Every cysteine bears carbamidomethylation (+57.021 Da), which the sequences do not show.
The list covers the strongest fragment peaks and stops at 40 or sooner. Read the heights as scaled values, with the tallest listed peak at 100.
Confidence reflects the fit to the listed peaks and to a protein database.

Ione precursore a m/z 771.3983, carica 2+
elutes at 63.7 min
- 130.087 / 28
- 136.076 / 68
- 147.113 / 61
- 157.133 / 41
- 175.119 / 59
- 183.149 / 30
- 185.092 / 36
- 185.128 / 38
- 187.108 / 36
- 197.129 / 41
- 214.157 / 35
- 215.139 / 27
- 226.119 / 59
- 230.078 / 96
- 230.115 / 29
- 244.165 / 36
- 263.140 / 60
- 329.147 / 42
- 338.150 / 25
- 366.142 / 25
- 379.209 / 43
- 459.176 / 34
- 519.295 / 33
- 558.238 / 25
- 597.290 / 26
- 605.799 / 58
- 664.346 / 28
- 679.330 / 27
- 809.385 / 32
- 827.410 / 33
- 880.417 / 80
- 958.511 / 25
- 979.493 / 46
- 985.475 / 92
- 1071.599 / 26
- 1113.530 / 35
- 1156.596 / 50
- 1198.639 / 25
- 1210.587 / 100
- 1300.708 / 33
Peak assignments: y1 +R 175.119, y3 +GF 379.209, y6 +IGD 664.346, y7 +Y 827.410, y9 +GT 985.475, y10 +Q 1113.530, y11 +P 1210.587, y11^2 605.799, y12^2 +F 679.330, b2 +AI 185.128, y7-H2O 809.385, y11-NH3^2 597.290, a2 157.133, internal-GDG 230.078, imm(Y) 136.076
Candidates, best first:
1) AIFPQGTYIGDGFR (99%)
PTMs: none
Molecular formula: C72H104N18O20
Theoretical neutral mass: 1540.7674 Da
Mass error: +9.5 ppm
Share of listed intensity explained: 45%
Bond coverage: 8 of 13
Precursor neutral mass: 1540.782 Da

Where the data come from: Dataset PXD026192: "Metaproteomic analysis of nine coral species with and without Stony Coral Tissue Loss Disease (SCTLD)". Experimental condition: organism: Colpophyllia natans; material: coral nubbin (tissue with skeleton). The proteins underwent trypsin digestion. Note that the instrument was Orbitrap Fusion Lumos.